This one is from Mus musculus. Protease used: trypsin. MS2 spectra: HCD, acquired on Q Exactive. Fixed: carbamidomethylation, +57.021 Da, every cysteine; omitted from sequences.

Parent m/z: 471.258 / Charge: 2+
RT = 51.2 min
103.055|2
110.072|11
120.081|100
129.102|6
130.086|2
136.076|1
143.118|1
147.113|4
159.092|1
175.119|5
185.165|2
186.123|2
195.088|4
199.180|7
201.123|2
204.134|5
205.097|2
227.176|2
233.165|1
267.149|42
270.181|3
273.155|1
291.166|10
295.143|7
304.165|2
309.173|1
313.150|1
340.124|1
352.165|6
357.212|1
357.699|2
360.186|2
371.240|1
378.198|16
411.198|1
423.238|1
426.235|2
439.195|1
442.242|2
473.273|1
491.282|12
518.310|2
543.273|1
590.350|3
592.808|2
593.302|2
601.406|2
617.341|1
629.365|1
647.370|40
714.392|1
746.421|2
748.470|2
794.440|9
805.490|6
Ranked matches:
  FFGVISSGK: 99%
Modifications: none; Calculated monoisotopic mass: 940.5018 Da; Share of listed intensity explained: 79%; Backbone bonds with an ion: 8 of 8; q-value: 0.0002; Source protein: Replication factor C subunit 1 (Rfc1, P35601); Location: 6-14; Stretches of unproven order: none
Identified fragments:
mz,ion
120.081,immonium F
267.149,a2
647.370,y7
378.198,y4
491.282,y5
291.166,y3
794.440,y8
295.143,b2
129.102,y1-H2O
352.165,b3
204.134,y2
147.113,y1
590.350,y6
270.181,GVI internal
130.086,y1-NH3
304.165,FGV internal
201.123,IS internal
360.186,y4-H2O
205.097,FG internal
186.123,y2-H2O
357.212,GVIS internal
629.365,y7-H2O
273.155,y3-H2O
473.273,y5-H2O